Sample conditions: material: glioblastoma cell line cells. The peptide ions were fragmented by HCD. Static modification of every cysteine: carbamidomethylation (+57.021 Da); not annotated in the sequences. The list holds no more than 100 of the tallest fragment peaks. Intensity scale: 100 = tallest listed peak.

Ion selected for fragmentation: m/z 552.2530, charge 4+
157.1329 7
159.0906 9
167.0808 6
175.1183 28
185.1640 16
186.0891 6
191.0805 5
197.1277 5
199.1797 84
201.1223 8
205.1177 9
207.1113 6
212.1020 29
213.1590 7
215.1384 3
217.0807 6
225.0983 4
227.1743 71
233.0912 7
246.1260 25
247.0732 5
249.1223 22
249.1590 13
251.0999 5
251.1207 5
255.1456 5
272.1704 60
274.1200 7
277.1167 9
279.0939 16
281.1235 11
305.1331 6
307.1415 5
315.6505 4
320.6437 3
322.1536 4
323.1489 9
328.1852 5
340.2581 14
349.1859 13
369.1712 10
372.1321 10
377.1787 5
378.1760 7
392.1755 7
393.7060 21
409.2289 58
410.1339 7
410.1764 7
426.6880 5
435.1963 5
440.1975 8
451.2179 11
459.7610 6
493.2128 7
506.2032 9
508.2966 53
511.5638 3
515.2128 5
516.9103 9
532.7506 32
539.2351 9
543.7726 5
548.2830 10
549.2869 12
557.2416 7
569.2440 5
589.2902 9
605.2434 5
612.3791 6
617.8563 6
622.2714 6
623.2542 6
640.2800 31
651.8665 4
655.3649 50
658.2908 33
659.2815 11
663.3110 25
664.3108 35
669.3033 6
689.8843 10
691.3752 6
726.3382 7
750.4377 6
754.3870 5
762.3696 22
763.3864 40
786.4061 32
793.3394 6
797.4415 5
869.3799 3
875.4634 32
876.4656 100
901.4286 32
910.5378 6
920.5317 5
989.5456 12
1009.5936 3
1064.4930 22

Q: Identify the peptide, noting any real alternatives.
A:
  ANHSFTPNCIYDMFVHPR (confidence 99%)

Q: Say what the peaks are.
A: 175.1183 [y1]; 186.0891 [b2]; 205.1177 [y3++]; 212.1020 [internal PN]; 225.0983 [internal HS]; 246.1260 [internal CI-CO]; 247.0732 [internal DM]; 249.1223 [internal FT]; 251.0999 [internal YD-CO]; 255.1456 [y2-NH3]; 272.1704 [y2]; 274.1200 [internal CI]; 279.0939 [internal YD]; 305.1331 [b3-H2O]; 320.6437 [b6-H2O++]; 323.1489 [b3]; 328.1852 [y5++]; 369.1712 [b7-H2O++]; 372.1321 [internal PNC]; 378.1760 [b7++]; 393.7060 [y6++]; 409.2289 [y3]; 410.1339 [internal YDM]; 410.1764 [b4]; 426.6880 [b8-NH3++]; 435.1963 [b8++]; 451.2179 [y7++]; 493.2128 [internal DMFV]; 506.2032 [b9-H2O++]; 508.2966 [y4]; 515.2128 [b9++]; 516.9103 [y12+++]; 532.7506 [y8++]; 539.2351 [b5-H2O]; 557.2416 [b5]; 589.2902 [y9++]; 640.2800 [b6-H2O]; 655.3649 [y5]; 658.2908 [b6]; 669.3033 [y10++]; 786.4061 [y6]; 869.3799 [b8]; 901.4286 [y7]; 1064.4930 [y8]

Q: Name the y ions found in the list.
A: y1, y2, y3, y4, y5, y6, y7, y8, y9, y10 and y12.

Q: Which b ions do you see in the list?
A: b2, b3, b4, b5, b6, b7, b8 and b9.